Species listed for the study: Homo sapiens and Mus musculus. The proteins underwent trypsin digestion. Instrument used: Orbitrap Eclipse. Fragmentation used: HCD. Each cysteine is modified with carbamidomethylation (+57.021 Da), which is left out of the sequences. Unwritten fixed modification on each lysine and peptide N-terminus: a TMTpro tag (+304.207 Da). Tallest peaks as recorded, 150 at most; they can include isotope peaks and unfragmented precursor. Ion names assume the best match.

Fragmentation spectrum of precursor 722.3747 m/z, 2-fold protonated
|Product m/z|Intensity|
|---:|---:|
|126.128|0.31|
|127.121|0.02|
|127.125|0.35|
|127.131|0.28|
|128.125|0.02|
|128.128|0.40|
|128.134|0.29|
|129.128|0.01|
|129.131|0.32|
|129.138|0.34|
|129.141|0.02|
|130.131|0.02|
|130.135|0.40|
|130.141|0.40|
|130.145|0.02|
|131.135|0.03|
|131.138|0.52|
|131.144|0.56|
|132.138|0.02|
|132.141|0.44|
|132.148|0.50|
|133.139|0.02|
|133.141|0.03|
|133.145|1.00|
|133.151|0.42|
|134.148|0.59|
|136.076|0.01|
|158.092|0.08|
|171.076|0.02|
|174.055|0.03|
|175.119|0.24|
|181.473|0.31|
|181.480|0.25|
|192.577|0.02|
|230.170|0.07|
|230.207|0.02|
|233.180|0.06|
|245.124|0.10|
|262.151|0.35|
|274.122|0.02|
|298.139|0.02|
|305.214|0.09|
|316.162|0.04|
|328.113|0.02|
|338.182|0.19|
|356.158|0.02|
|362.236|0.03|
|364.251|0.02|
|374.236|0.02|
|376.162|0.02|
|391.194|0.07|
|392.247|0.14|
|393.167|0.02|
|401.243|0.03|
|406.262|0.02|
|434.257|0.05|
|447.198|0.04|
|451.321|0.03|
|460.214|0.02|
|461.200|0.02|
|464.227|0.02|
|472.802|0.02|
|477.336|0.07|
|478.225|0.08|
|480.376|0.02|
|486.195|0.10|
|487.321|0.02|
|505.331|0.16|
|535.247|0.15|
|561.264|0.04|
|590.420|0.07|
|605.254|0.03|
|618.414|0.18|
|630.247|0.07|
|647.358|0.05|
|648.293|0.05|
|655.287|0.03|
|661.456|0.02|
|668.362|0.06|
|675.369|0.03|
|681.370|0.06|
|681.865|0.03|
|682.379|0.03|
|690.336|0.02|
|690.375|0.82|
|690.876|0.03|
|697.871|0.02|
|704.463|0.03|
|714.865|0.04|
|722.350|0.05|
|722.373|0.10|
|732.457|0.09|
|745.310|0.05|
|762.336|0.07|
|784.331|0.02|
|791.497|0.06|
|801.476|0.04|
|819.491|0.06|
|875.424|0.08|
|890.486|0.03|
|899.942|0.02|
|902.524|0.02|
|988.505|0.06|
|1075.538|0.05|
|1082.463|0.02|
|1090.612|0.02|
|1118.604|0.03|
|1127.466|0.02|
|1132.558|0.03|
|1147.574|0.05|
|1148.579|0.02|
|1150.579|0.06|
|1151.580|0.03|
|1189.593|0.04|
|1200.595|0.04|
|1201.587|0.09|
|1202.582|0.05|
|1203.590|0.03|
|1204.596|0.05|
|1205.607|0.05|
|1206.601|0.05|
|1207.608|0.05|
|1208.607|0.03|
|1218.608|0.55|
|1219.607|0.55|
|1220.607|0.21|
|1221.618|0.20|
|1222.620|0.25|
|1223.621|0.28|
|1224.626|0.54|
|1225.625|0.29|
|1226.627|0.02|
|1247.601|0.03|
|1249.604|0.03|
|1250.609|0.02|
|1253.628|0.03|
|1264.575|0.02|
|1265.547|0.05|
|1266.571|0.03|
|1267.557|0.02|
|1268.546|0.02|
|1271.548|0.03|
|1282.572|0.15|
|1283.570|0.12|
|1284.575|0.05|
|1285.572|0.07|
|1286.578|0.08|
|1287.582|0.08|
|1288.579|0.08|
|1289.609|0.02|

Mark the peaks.
175.119 y1; 262.151 y2; 391.194 y3; 478.225 y4; 392.247 b1; 505.331 b2; 618.414 b3; 732.457 b4; 819.491 b5; 158.092 y1-NH3; 245.124 y2-NH3; 460.214 y4-H2O; 461.200 y4-NH3; 561.264 y5-CH4SO; 648.293 y6-CH4SO; 762.336 y7-CH4SO; 875.424 y8-CH4SO; 988.505 y9-CH4SO; 487.321 b2-H2O; 801.476 b5-H2O; 902.524 b6-CH4SO; 1118.604 b8-CH4SO; 364.251 a1; 477.336 a2; 590.420 a3; 704.463 a4; 791.497 a5; 690.375 precursor-CH4SO++; 722.373 precursor++; 305.214 tag ion; 126.128 tag reporter; 127.121 tag reporter; 127.125 tag reporter; 127.131 tag reporter; 128.125 tag reporter; 128.128 tag reporter; 128.134 tag reporter; 129.128 tag reporter; 129.131 tag reporter; 129.138 tag reporter; 129.141 tag reporter; 130.131 tag reporter; 130.135 tag reporter; 130.141 tag reporter; 130.145 tag reporter; 131.135 tag reporter; 131.138 tag reporter; 131.144 tag reporter; 132.138 tag reporter; 132.141 tag reporter; 132.148 tag reporter; 133.139 tag reporter; 133.141 tag reporter; 133.145 tag reporter; 133.151 tag reporter; 134.148 tag reporter; 690.876 precursor-CH4SO++ isotope

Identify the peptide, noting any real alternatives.
SIINSM(+15.99)SESR
Estimated confidence: 0.99
Next best: none in contention